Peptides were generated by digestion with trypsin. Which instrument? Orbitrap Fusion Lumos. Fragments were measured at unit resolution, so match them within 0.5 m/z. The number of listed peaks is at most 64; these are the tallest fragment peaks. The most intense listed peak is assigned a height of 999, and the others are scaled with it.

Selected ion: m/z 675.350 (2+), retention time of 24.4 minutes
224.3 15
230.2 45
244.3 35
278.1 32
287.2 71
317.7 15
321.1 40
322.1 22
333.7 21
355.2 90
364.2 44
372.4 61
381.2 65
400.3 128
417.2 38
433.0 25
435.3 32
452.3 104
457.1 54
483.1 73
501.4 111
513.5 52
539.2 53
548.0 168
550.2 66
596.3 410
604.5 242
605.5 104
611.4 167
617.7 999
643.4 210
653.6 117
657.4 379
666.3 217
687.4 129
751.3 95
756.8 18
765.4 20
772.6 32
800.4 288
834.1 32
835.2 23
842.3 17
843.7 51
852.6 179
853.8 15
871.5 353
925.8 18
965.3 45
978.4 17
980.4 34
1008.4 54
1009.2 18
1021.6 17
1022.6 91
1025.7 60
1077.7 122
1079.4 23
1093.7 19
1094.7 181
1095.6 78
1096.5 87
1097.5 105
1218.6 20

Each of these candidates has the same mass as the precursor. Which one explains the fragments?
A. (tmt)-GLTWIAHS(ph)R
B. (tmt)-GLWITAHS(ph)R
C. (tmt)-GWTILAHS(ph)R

A fits best.

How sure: confident
Interpreted peaks: {"244.3": "y2-H3PO4", "287.2": "b1", "381.2": "y3-H3PO4", "400.3": "b2", "452.3": "y4-H3PO4", "501.4": "b3", "539.2": "b8-H3PO4^2+", "550.2": "y4", "666.3": "p-H2O^2+", "687.4": "b4", "751.3": "y6-H3PO4", "800.4": "b5", "871.5": "b6", "1077.7": "b8-H3PO4"}